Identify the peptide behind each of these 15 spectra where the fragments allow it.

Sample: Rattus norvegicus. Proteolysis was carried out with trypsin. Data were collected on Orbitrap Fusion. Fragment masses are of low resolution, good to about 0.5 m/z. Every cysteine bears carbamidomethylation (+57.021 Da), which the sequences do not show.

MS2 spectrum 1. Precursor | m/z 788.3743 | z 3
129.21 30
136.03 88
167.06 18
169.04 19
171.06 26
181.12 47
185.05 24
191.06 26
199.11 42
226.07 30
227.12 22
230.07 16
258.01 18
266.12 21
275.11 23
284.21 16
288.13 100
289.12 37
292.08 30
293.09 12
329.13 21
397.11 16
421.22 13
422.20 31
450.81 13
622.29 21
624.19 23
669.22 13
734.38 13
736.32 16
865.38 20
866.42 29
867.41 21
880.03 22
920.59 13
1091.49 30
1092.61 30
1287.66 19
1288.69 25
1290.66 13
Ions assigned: 129.21 y1-H2O; 136.03 imm Y; 258.01 y3-NH3; 275.11 y3; 292.08 b2; 421.22 b3; 422.20 y4; 622.29 b12-H2O 2+; 669.22 y6; 734.38 y22 3+; 880.03 y18 2+; 1091.49 y22-H2O 2+; 1290.66 y13
Leading candidate: YQEALPSVANSTGPHAASCFGAK, fairly high
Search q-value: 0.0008 | Species: Rattus norvegicus

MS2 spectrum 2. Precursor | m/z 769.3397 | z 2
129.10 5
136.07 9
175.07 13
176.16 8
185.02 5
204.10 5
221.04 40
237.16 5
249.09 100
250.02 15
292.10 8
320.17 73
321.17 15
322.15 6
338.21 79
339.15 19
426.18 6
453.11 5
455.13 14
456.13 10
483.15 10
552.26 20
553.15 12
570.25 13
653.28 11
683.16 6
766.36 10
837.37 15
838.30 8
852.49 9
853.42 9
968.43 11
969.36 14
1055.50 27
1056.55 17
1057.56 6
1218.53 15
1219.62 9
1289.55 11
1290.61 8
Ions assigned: 136.07 imm Y; 175.07 y1; 221.04 a2; 249.09 b2; 292.10 a3; 320.17 b3; 338.21 y2; 453.11 y3; 455.13 a4; 483.15 b4; 552.26 b5-H2O; 570.25 b5; 653.28 y5; 683.16 b6-H2O; 766.36 y6; 837.37 y7; 838.30 y7 isotope; 968.43 y8; 1055.50 y9; 1056.55 y9 isotope; 1218.53 y10; 1219.62 y10 isotope; 1289.55 y11; 1290.61 y11 isotope
Leading candidate: [Gln->pyro-Glu]-QHAYSMALAEDYR, high
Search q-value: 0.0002 | Species: Rattus norvegicus

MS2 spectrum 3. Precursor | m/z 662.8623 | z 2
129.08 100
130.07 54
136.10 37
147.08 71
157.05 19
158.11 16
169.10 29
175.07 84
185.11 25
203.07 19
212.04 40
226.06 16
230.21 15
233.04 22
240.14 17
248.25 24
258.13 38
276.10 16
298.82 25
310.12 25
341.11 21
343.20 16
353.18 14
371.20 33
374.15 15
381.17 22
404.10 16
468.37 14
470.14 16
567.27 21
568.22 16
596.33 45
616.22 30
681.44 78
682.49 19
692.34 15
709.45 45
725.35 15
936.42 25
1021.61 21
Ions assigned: 129.08 a1 or y1-H2O; 147.08 y1; 230.21 a2; 240.14 b2-H2O; 258.13 b2; 276.10 y2; 298.82 b5 2+; 343.20 a3; 353.18 b3-H2O; 371.20 b3; 468.37 b4; 596.33 b5; 616.22 y5; 692.34 b6-NH3; 709.45 b6; 936.42 y8-H2O
Leading candidate: RTLPQLPNEEK, high
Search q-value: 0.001

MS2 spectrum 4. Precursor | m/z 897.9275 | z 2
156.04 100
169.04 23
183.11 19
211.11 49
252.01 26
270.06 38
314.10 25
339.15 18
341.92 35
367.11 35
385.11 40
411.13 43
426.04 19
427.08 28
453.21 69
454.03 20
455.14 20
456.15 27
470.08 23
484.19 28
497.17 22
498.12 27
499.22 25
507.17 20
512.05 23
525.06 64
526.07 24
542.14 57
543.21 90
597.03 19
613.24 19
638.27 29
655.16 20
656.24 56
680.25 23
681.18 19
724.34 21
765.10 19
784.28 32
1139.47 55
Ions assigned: 156.04 y1; 183.11 a2; 211.11 b2; 341.92 y3; 456.15 y4; 470.08 b5; 543.21 y5; 638.27 b7-H2O or y6-H2O; 656.24 y6 or b7; 1139.47 y11
Leading candidate: LPATSGEPESAVISNGEH, fairly high
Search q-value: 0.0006 | Species: Rattus norvegicus

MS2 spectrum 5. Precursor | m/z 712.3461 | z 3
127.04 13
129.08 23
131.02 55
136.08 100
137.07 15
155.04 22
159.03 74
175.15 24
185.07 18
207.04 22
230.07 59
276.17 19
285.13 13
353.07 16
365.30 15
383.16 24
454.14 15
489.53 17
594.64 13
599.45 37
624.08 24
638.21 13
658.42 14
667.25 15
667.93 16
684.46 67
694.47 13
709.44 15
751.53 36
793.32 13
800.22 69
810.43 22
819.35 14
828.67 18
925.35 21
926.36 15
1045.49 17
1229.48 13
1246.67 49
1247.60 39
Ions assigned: 131.02 a2; 136.08 imm Y; 159.03 b2; 175.15 y1; 230.07 b3; 383.16 y3; 454.14 y4; 624.08 y12 2+; 638.21 y6; 658.42 y13-H2O 2+; 667.25 y13 2+; 709.44 y7; 751.53 y15 2+; 793.32 y8-NH3; 800.22 y16 2+; 810.43 y8; 819.35 y17-H2O 2+; 828.67 y17 2+; 925.35 y9; 926.36 y9 isotope; 1045.49 y10-NH3; 1246.67 y12; 1247.60 y12 isotope
Leading candidate: SAAYSGPPASPSHDTAALAHAR, high
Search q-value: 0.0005 | Species: Rattus norvegicus

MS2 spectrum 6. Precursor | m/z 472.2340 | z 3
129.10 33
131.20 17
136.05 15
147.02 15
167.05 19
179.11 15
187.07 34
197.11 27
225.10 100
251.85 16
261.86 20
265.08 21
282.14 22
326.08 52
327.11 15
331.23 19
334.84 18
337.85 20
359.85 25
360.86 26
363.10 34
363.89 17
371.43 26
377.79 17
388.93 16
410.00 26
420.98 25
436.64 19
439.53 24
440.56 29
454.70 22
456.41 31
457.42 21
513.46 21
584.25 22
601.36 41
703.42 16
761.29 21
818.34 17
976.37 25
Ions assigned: 129.10 y1-H2O; 147.02 y1; 197.11 a2; 225.10 b2; 326.08 b3; 331.23 y3; 410.00 y8 2+; 584.25 y6-NH3; 601.36 y6; 761.29 y7; 818.34 y8; 976.37 y10
Leading candidate: SHTLSAGCGGRPSK, high
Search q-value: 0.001 | Species: Rattus norvegicus

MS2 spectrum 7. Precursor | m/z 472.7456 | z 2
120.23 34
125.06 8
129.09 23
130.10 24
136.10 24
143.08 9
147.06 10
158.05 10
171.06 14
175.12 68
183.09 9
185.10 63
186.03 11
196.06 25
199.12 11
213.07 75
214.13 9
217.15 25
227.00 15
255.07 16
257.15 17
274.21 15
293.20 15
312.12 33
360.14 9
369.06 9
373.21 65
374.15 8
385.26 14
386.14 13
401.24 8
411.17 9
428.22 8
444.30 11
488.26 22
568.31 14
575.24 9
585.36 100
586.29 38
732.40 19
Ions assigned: 120.23 imm F; 158.05 y1-NH3; 175.12 y1; 185.10 a2; 213.07 b2; 257.15 y2-NH3; 274.21 y2; 293.20 y5 2+; 360.14 b3; 373.21 y3; 374.15 y3 isotope; 488.26 y4; 568.31 y5-NH3; 585.36 y5; 586.29 y5 isotope; 732.40 y6
Leading candidate: DPFPDVVR, high
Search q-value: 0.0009

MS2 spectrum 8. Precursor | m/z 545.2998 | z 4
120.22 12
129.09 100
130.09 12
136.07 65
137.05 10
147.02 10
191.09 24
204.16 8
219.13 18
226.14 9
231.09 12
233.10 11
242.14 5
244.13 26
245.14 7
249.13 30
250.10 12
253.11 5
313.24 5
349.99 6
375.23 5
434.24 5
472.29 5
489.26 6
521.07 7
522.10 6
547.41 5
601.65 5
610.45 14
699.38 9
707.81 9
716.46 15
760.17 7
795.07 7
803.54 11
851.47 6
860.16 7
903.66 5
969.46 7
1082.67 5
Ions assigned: 120.22 imm F; 129.09 y1-H2O; 147.02 y1; 204.16 y2; 231.09 b4 2+; 242.14 b2; 313.24 b3; 375.23 y4; 489.26 y5; 610.45 y11 2+; 699.38 y7; 707.81 y13-H2O 2+ or y13-NH3 2+; 716.46 y13 2+; 760.17 y14 2+; 803.54 y15 2+; 860.16 y16 2+; 969.46 y9; 1082.67 y10
Leading candidate: IKAFLSSPDHLNRPINGNGK, high
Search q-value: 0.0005

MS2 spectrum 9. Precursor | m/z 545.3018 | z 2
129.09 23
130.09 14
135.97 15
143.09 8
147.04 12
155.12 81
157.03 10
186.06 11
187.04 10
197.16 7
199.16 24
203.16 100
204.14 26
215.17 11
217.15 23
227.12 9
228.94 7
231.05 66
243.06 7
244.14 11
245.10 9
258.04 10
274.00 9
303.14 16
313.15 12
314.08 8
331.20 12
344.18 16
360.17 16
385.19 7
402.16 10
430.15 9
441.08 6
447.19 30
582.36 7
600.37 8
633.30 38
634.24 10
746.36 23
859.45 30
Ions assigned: 129.09 y1-H2O; 147.04 y1; 186.06 y2-H2O; 203.16 a2; 204.14 y2; 231.05 b2; 303.14 y3; 344.18 b3; 360.17 y4; 430.15 y5-NH3 or y9 2+; 447.19 y5; 633.30 y7; 634.24 y7 isotope; 746.36 y8; 859.45 y9
Leading candidate: VMLLGESGVGK, high
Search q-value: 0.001 | Species: Rattus norvegicus

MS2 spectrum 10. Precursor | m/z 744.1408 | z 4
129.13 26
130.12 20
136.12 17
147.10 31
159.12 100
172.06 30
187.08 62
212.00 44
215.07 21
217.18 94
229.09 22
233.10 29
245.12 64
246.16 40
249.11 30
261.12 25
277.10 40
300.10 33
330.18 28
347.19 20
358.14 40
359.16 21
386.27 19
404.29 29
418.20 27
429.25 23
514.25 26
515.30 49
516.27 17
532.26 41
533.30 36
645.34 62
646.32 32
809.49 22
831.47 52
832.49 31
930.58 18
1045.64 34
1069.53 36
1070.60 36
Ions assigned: 129.13 y1-H2O; 147.10 y1; 159.12 imm W; 215.07 b4 2+; 217.18 a2; 245.12 b2; 330.18 a3 or y3-NH3; 347.19 y3; 358.14 b3; 386.27 y4-H2O; 404.29 y4; 429.25 b4; 514.25 y5-H2O; 515.30 y5-NH3; 516.27 y5-NH3 isotope; 532.26 y5; 645.34 y6; 646.32 y6 isotope; 831.47 y7; 832.49 y7 isotope; 930.58 y8; 1045.64 y9
Leading candidate: MLLADQGQSWKEEVVTIDVWLQGSLK, fairly high
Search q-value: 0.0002

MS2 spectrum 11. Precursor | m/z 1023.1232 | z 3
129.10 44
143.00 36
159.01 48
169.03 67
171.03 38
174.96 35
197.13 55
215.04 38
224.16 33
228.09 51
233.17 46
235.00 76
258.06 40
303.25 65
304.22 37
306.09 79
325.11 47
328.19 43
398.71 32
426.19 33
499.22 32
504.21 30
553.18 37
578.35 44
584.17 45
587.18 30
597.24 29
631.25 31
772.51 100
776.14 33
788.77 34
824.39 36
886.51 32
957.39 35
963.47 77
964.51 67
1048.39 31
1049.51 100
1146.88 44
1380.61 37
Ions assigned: 129.10 y1-H2O; 159.01 imm W; 235.00 b2; 303.25 y2; 306.09 b3; 772.51 y6; 886.51 y7; 1048.39 y19 2+; 1049.51 y8; 1146.88 y21 2+; 1380.61 y11
Leading candidate: M[Oxidation]SAQENVPVMNGVAGADSEDYNPWADRK, fairly high
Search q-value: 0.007 | Species: Rattus norvegicus

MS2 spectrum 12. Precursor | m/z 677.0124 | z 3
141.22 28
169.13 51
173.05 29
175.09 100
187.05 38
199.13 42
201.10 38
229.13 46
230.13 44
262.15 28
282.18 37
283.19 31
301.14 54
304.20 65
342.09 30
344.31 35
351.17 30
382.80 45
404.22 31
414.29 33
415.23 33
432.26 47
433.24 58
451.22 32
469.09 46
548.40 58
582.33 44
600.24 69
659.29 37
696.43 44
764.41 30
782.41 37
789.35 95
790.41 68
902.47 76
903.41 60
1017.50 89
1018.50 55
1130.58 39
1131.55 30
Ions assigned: 175.09 y1; 301.14 b3; 304.20 y2; 432.26 b4; 433.24 y3; 548.40 y4; 582.33 b6-H2O; 600.24 b6; 659.29 y11 2+ or y5-NH3; 782.41 b8-H2O; 789.35 y6; 902.47 y7; 1017.50 y8; 1018.50 y8 isotope; 1130.58 y9; 1131.55 y9 isotope
Leading candidate: QTAMPAISVLDLLQDEER, high
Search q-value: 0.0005 | Species: Rattus norvegicus

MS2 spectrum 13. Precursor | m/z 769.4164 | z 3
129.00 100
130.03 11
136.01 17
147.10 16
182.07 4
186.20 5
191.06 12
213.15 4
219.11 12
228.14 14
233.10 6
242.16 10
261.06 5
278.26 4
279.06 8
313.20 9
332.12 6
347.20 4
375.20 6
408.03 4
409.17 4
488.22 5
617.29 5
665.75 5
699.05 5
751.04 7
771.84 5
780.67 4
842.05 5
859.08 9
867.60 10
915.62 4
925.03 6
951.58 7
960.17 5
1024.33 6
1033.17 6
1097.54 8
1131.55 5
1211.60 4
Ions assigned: 129.00 y1-H2O; 147.10 y1; 242.16 b2; 313.20 b3; 332.12 y3; 617.29 y6; 867.60 y16 2+; 1033.17 y19 2+; 1097.54 y10
Leading candidate: IKAFLSSPDHLNRPINGNGKQ, fairly high
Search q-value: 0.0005

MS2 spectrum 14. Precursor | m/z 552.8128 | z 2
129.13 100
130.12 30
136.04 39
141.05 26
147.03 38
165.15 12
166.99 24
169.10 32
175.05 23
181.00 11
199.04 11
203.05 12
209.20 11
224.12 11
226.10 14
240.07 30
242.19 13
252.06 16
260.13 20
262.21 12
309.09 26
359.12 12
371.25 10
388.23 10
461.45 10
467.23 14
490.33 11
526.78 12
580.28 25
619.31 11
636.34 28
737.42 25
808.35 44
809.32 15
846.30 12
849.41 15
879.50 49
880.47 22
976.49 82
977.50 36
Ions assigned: 175.05 y1; 209.20 b2-NH3; 226.10 b2; 619.31 y6-NH3; 636.34 y6; 737.42 y7; 808.35 y8; 809.32 y8 isotope; 879.50 y9; 880.47 y9 isotope; 976.49 y10; 977.50 y10 isotope
Leading candidate: KPAATGTFGVR, high
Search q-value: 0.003

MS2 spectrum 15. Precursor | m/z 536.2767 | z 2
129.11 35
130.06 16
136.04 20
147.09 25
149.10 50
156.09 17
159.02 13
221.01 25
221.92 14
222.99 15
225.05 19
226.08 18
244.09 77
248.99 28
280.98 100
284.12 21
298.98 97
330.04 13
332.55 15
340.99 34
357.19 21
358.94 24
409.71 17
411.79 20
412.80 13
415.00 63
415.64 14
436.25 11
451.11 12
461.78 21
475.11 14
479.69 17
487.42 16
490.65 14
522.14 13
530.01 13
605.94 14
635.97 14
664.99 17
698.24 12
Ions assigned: 129.11 y1-H2O; 147.09 y1; 244.09 b2; 340.99 b3; 415.00 y7 2+; 451.11 b4-H2O
Leading candidate: QDPKLPMDK, very low